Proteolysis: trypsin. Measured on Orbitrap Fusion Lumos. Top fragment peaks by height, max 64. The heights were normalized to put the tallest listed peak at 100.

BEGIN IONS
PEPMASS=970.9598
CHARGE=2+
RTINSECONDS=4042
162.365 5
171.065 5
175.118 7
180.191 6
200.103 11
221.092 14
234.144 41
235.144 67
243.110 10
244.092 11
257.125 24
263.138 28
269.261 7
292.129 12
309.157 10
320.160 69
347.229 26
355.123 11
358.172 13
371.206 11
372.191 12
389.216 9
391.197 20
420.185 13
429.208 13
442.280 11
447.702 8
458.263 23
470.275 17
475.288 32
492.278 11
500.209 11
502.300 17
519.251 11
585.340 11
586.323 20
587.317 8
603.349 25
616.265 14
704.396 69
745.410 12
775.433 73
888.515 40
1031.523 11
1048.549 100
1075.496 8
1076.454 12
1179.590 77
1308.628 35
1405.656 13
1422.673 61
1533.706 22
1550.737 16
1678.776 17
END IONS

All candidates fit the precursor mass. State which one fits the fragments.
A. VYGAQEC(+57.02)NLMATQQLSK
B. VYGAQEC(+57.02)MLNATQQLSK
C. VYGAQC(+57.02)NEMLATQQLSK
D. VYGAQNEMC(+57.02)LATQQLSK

D
Looking at matched b and y ions, we get 13 for A, 13 for B, 14 for C and 17 for D.

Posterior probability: 99%
Peak identities: y2 234.144 | y3 347.229 | y4 475.288 | y5 603.349 | y6 704.396 | y7 775.433 | y8 888.515 | y9 1048.549 | y10 1179.590 | y11 1308.628 | y12 1422.673 | y13 1550.737 | y15 1678.776 | b2 263.138 | b3 320.160 | b4 391.197 | b5 519.251 | y4-NH3 458.263 | y5-H2O 585.340 | y5-NH3 586.323 | y9-NH3 1031.523 | y12-NH3 1405.656 | y13-NH3 1533.706 | b6-NH3 616.265 | a2 235.144 | int(AQ) 200.103 | int(YG) 221.092 | int(QN) 243.110 | int(NE) 244.092 | int(QQ) 257.125 | int(YGA) 292.129 | int(TQQ) 358.172 | int(YGAQ) 420.185 | int(ATQQ) 429.208